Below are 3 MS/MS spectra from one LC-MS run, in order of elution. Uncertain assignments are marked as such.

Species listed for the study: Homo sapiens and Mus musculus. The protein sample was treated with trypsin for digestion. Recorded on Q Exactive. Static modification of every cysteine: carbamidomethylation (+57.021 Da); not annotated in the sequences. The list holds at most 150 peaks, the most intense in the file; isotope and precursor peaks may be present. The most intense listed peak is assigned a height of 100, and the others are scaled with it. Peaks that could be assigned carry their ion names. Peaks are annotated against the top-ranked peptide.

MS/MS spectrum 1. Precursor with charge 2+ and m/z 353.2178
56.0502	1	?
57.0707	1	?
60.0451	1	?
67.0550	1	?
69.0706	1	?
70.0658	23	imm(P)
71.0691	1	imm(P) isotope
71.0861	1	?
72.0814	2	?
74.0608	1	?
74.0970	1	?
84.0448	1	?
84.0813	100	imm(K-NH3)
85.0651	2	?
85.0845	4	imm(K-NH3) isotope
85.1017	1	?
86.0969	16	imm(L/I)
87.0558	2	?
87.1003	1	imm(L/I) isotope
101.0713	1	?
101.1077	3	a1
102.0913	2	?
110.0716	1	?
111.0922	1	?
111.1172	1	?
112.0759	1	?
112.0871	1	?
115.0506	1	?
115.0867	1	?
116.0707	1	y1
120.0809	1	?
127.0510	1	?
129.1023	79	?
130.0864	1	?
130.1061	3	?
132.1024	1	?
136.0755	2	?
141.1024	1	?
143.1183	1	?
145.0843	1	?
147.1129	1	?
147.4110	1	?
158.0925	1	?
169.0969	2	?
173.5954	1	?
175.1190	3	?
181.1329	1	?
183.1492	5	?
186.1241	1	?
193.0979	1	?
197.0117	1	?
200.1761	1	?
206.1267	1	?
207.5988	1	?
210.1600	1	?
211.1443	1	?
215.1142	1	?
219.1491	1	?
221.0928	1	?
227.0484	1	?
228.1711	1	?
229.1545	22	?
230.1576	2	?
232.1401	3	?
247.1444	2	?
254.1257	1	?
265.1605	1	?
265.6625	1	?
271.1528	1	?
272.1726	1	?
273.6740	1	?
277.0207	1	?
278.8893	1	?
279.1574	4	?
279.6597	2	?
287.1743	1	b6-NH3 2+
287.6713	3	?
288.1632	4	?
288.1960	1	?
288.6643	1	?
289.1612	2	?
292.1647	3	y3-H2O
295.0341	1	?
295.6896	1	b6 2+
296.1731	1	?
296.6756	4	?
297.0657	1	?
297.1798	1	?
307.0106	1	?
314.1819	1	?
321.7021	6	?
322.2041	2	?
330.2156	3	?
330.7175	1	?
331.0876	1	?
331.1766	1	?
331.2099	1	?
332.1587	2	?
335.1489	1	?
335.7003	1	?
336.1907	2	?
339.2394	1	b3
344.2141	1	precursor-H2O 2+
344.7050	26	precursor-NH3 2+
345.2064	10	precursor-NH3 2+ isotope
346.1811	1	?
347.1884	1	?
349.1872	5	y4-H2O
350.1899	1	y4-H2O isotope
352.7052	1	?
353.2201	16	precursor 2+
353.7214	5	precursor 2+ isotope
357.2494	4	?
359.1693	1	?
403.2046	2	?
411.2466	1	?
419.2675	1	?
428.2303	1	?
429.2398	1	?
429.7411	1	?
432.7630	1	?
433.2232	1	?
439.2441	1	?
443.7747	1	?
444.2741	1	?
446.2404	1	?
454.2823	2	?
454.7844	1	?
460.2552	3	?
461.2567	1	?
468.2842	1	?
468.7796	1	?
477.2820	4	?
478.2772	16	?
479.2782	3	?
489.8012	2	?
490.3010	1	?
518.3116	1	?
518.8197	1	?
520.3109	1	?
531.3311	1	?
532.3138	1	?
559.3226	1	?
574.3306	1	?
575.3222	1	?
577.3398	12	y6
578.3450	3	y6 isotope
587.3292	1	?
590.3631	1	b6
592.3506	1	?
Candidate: KPLGPPP
P(correct): 35%
Not ruled out: other - 65%

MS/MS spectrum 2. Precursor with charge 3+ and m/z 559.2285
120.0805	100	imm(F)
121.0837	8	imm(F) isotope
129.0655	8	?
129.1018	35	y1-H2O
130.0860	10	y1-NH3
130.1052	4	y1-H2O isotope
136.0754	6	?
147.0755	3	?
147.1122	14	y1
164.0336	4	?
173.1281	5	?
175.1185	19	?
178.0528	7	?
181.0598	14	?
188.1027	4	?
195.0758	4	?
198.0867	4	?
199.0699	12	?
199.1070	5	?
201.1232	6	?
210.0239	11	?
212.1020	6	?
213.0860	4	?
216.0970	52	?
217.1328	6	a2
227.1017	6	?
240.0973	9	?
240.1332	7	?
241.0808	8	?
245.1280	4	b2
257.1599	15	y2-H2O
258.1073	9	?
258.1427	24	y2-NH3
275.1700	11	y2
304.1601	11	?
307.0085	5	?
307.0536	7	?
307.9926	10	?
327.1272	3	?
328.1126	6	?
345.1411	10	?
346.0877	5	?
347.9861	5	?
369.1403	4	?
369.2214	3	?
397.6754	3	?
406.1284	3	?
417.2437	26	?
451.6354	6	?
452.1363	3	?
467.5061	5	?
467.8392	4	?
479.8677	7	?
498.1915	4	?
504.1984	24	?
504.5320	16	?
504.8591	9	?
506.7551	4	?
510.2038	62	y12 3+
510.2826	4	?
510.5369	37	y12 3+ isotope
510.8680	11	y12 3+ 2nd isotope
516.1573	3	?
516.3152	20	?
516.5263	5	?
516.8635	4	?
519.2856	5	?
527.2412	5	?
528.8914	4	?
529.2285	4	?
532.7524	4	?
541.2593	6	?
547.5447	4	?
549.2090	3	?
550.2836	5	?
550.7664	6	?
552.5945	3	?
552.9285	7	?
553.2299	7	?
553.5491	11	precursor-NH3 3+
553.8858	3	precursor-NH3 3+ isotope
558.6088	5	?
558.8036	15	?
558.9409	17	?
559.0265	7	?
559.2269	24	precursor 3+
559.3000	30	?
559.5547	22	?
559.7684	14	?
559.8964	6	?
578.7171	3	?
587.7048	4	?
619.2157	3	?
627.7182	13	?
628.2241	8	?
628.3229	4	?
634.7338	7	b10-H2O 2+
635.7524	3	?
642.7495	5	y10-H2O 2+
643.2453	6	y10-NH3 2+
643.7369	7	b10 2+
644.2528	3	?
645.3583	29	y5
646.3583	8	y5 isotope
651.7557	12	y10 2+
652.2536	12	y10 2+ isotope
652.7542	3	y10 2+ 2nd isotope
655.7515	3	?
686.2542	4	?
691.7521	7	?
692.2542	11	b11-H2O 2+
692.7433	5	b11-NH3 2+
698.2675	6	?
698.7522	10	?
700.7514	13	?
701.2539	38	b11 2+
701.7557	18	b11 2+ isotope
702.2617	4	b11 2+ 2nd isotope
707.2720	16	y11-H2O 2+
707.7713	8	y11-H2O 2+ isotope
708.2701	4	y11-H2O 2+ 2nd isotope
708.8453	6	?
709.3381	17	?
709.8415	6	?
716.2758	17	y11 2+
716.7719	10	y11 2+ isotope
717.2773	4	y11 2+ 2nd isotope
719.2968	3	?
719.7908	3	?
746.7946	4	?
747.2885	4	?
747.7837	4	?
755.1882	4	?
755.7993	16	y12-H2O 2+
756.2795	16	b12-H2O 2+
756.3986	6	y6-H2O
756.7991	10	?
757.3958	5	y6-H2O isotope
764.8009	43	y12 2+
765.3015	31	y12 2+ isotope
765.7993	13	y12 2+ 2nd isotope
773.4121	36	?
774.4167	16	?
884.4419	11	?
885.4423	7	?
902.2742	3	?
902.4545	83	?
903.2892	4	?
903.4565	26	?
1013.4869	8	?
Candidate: FPESCQDEVRDQK with a calcium ion in place of two protons (+37.947 Da) (unlocalised)
P(correct): 90%
Not ruled out: none in contention

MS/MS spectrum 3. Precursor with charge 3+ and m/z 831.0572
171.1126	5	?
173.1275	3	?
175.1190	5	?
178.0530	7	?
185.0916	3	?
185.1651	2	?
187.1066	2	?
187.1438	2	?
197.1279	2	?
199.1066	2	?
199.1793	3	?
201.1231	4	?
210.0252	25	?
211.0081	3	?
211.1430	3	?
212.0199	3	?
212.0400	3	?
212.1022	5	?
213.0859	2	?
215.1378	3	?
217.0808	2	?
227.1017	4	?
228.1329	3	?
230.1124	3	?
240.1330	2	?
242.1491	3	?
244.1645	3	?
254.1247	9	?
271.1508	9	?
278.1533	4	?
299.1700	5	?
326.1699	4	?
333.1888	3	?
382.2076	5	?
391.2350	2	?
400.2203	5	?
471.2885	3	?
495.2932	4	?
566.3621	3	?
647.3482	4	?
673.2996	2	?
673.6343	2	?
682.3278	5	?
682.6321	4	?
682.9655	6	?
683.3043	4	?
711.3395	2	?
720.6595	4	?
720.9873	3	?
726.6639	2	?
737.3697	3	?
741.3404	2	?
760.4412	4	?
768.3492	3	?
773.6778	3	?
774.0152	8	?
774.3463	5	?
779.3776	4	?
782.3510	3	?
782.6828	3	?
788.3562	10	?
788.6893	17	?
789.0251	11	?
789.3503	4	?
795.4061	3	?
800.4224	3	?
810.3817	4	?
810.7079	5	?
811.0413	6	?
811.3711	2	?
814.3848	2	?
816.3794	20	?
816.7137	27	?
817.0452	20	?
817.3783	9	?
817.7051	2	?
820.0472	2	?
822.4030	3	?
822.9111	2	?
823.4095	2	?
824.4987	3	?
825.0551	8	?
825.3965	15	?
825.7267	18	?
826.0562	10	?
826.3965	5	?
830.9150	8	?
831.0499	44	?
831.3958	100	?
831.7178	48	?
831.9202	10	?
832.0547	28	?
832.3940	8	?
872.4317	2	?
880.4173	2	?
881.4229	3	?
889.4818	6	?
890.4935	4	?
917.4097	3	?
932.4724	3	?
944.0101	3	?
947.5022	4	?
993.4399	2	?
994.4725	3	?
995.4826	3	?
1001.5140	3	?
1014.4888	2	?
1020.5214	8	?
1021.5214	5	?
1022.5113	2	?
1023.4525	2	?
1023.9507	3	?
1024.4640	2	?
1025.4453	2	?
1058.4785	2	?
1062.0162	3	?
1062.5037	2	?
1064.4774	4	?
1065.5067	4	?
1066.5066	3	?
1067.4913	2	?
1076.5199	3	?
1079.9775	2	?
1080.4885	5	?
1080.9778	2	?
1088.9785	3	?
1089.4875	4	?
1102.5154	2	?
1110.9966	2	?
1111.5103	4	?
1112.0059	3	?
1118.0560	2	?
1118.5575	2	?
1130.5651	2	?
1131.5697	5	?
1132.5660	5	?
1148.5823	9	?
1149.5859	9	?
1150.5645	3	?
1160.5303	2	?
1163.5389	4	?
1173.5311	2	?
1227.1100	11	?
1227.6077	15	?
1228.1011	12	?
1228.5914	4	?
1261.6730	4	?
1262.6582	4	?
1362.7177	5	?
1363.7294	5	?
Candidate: no reliable match